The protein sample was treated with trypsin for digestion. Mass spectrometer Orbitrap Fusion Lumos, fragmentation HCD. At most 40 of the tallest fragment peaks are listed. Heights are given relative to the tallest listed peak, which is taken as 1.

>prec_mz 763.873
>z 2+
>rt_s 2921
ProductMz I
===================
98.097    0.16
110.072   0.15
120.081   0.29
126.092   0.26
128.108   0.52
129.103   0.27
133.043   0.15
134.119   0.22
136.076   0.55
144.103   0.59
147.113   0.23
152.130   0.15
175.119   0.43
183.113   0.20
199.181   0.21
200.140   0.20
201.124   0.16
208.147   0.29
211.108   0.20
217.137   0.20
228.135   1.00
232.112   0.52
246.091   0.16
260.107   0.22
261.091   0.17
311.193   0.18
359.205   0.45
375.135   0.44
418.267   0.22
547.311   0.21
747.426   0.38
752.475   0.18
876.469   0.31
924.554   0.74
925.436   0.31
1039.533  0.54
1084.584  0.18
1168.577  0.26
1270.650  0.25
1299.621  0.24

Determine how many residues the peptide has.
Residue count: 13.

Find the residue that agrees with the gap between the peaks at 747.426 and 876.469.
The gap amounts to 129.043; the matching residue is glutamate (E) at residue mass 129.043.

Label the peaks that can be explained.
129.103: y1-H2O | 136.076: imm(Y) | 147.113: y1 | 200.140: a2 | 211.108: b2-NH3 | 228.135: b2 | 375.135: int(NME) | 418.267: y4 | 547.311: y5 | 747.426: y7 | 876.469: y8 | 1039.533: y9 | 1168.577: y10 | 1299.621: y11

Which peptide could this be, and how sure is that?
1. INMEYESLEGTIK: 0.99

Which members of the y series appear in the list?
y1, y4, y5, y7, y8, y9, y10 and y11.